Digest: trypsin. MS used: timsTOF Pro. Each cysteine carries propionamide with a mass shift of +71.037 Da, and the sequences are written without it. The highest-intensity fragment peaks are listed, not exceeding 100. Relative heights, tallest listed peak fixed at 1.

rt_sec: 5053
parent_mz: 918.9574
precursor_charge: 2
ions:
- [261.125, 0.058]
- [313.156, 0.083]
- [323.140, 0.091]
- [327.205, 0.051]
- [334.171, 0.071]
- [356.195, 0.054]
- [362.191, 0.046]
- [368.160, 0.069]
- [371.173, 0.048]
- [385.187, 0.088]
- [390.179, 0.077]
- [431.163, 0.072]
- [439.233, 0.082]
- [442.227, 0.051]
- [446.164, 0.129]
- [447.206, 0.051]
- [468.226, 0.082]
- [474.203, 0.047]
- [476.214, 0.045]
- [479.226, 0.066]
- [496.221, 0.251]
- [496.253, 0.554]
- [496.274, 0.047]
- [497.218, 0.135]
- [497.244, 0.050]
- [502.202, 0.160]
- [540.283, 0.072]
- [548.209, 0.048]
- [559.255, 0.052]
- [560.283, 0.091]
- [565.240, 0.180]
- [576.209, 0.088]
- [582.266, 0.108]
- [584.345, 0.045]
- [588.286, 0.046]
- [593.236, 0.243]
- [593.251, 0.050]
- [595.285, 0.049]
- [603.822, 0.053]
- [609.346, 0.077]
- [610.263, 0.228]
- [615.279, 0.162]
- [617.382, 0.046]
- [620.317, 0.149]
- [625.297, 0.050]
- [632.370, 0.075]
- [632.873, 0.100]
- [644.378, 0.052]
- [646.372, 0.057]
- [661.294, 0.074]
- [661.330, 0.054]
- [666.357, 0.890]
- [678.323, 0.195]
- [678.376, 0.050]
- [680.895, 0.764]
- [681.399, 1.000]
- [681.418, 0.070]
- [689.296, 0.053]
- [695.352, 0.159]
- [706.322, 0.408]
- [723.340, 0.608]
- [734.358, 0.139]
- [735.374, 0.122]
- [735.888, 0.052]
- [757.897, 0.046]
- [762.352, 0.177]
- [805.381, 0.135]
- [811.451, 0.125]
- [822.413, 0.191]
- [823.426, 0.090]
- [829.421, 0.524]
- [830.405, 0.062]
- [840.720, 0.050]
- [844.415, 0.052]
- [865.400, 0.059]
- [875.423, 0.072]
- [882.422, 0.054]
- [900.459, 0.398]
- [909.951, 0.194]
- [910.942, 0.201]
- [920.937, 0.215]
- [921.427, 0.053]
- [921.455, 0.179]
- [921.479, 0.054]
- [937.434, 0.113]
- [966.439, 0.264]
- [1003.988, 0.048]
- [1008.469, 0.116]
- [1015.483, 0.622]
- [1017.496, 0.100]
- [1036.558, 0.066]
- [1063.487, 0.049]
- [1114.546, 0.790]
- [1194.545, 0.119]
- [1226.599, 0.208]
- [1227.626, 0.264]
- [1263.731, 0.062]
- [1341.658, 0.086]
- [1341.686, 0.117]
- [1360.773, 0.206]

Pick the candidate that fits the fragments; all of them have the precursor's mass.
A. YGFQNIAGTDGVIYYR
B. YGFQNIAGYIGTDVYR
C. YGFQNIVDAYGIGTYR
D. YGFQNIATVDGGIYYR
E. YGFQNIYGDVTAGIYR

The peptide is YGFQNIVDAYGIGTYR (C).

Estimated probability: 99%
Peak labels: 327.205: int(NIV), 356.195: int(QNI), 368.160: b3, 390.179: int(FQN), 439.233: y3, 442.227: y8-NH3 2+, 468.226: a4, 479.226: y4-NH3, 496.221: b4, 496.253: y4, 582.266: a5, 593.236: b5-NH3, 609.346: y5, 610.263: b5, 666.357: y6, 695.352: a6, 706.322: b6-NH3, 723.340: b6, 735.374: y13 2+, 805.381: b7-NH3, 822.413: b7, 829.421: y7, 900.459: y8, 909.951: precursor-H2O 2+, 937.434: b8, 1008.469: b9, 1015.483: y9, 1114.546: y10, 1227.626: y11, 1341.658: b12, 1341.686: y12